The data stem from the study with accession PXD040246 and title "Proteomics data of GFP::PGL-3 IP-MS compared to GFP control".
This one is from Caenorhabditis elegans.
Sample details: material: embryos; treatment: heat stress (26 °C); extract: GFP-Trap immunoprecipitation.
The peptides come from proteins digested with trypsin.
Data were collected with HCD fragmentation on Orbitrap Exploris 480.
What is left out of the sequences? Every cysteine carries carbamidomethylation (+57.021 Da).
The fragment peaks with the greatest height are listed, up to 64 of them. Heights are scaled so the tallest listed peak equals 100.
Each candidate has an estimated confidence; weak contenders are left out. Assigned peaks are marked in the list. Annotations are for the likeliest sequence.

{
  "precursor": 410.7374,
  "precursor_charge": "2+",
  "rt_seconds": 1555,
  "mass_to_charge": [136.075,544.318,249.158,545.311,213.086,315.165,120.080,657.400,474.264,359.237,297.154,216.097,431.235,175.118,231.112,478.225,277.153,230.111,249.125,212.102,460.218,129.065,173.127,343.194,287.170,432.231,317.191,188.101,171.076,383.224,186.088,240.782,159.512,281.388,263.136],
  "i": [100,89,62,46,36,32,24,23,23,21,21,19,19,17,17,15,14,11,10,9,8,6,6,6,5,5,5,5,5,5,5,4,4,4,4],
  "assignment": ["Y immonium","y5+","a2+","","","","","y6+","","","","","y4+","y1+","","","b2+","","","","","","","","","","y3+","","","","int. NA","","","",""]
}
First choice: YLLNAAR
Assignment confidence: 0.98
Formula: C37H61N11O10
Monoisotopic mass: 819.4603 Da
Error: -0.0 ppm
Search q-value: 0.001
Source protein: Box C/D snoRNA protein 1 (zhit-3, Q23644)
Position in protein: 193-199
Species: Caenorhabditis elegans
Measured neutral mass: 819.460 Da
Stretches of unproven order: none